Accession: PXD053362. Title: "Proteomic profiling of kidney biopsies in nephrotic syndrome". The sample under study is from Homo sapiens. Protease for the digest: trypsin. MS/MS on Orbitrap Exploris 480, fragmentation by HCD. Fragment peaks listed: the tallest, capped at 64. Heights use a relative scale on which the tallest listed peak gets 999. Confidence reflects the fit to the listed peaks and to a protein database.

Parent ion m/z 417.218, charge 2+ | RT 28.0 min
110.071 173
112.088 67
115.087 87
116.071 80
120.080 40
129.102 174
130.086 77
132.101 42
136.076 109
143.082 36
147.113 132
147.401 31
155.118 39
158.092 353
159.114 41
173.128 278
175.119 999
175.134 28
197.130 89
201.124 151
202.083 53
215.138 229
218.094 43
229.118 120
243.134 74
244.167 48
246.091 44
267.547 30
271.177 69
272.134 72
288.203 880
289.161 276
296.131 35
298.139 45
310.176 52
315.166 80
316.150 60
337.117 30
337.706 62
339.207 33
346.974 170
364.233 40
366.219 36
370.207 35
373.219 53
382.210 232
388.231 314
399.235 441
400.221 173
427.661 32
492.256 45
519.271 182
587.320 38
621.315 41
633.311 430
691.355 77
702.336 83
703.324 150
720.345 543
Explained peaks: y1 at 175.119, y3 at 289.161, y4 at 388.231, y5 at 519.271, y6 at 633.311, y7 at 720.345, b2 at 201.124, b3 at 315.166, y1-17 at 158.092, y3-17 at 272.134, y7-18 at 702.336, y7-17 at 703.324, b3-17 at 298.139, a2 at 173.128, internal-SN at 202.083, internal-NM-28 at 218.094, internal-NM at 246.091, imm R-17 at 112.088
Rank 1: LSNMVGGR (0.99)
Mods: none
Formula: C33H60N12O11S
Calculated mass: 832.4225 Da
Intensity explained: 49%
Cleavages seen: 6 of 7
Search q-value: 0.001
Neutral mass: 832.421 Da
Specificity: one end was not made by the enzyme
Residues the ladder does not order: none